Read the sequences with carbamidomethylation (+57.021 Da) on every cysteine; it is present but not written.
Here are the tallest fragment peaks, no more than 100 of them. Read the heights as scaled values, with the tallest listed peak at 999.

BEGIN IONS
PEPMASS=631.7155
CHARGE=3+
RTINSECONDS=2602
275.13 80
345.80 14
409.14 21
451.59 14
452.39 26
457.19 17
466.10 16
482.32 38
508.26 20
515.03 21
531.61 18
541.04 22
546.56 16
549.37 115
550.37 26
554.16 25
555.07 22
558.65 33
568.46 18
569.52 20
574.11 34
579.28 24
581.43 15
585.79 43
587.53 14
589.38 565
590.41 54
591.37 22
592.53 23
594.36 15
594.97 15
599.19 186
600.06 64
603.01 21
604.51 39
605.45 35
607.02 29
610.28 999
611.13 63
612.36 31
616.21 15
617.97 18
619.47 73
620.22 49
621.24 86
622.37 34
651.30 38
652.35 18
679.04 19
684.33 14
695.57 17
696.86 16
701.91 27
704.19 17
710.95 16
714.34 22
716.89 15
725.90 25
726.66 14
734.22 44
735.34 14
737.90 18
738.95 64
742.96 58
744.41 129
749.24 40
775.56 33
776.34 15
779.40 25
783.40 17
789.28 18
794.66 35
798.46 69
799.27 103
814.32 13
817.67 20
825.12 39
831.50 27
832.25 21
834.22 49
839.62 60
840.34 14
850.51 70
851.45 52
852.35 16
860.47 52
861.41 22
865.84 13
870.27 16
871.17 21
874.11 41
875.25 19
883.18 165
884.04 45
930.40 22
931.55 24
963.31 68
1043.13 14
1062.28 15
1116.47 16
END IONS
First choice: KSKNILFVITKPDVYK (99%)
Modifications: none | Chemical formula: C90H149N21O23 | Calculated monoisotopic mass: 1892.1135 Da | Bonds covered: 9 of 15 | Measured neutral mass: 1892.125 Da
Labelled peaks: 409.14 y3, 482.32 y8++, 589.38 y15+++, 621.24 y5, 622.37 y5 iso1, 742.96 b13++, 749.24 y6, 775.56 y13++, 831.50 b7, 839.62 y14++, 850.51 y7, 883.18 y15++, 930.40 b8

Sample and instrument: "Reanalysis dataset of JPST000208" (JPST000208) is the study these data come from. Sample origin: Homo sapiens. Sample conditions: material: cultured cells; health: colorectal cancer; mixed cell lines: SW480 (non-metastatic) and SW620 (metastatic). Peptides were generated by digestion with trypsin. Measured on LTQ Orbitrap Velos. MS2 resolution: low (0.5 m/z tolerance).